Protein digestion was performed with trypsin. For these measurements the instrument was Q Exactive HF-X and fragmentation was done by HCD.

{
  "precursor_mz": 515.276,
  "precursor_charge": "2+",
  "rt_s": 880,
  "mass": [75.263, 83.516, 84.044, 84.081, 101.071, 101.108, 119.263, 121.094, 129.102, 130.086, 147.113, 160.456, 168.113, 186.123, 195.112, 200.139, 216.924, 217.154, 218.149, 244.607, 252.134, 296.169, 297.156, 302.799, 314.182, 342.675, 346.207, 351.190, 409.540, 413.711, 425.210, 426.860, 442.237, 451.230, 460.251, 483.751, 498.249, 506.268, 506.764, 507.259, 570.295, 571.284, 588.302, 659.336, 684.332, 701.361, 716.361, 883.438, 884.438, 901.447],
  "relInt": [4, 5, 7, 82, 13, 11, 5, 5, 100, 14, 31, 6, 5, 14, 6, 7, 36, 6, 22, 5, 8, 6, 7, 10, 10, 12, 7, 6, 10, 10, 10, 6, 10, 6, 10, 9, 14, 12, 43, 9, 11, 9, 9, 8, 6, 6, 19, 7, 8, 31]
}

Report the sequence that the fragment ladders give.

The precursor appears at m/z 515.276 with charge 2+; its neutral mass is 1028.537 Da.

y series | from C-terminus | start H2O + H+ (19.018):
y1 147.113: +128.095 = K
y2 218.149: +71.036 = A
y3 346.207: +128.058 = Q
y4 460.251: +114.044 = N
y5 588.302: +128.051 = Q
y6 659.336: +71.034 = A
y7 716.361: +57.025 = G
y9 901.447: +185.086 = possibly A + N, or G + Q (order not shown)
From: last y ion; to: whole peptide (MH+); difference: 128.10 = K

The b ladder begins at 1.007 (a proton) and is read from the N-terminus:
b2 186.123: +185.116 = possibly G + K (order not shown)
b3 314.182: +128.059 = Q
b ion 442.237: +128.055 = possibly Q, or A + G (order not shown)
b ion 570.295: +128.058 = Q
b ion 684.332: +114.037 = N
b ion 883.438: +199.106 = possibly A + Q (order not shown)
The whole peptide (MH+ - H2O) lies 128.10 above the last b ion, matching K

From b 186.123, y 901.447 and the neutral mass: 57.02 = G

Peptide matched to the spectrum: KGQGAQNQAK, computed mass 1028.536 Da.

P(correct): 0.99
Matched peaks: {"imm Q-NH3": 84.04, "imm K-NH3": 84.08, "imm Q": 101.07, "a1+": 101.11, "y1-H2O+": 129.10, "y1-NH3+": 130.09, "y1+": 147.11, "b2-H2O+": 168.11, "b2+": 186.12, "y2-H2O+": 200.14, "y2+": 218.15, "b3-H2O+": 296.17, "b3-NH3+": 297.16, "b3+": 314.18, "b7++": 342.68, "y3+": 346.21, "b5-NH3+": 425.21, "b5+": 442.24, "y9++": 451.23, "y4+": 460.25, "precursor-H2O++": 506.27, "precursor-NH3++": 506.76, "b6+": 570.30, "y5-NH3+": 571.28, "y5+": 588.30, "y6+": 659.34, "b7+": 684.33, "y7+": 716.36, "b9+": 883.44, "y9-NH3+": 884.44, "y9+": 901.45}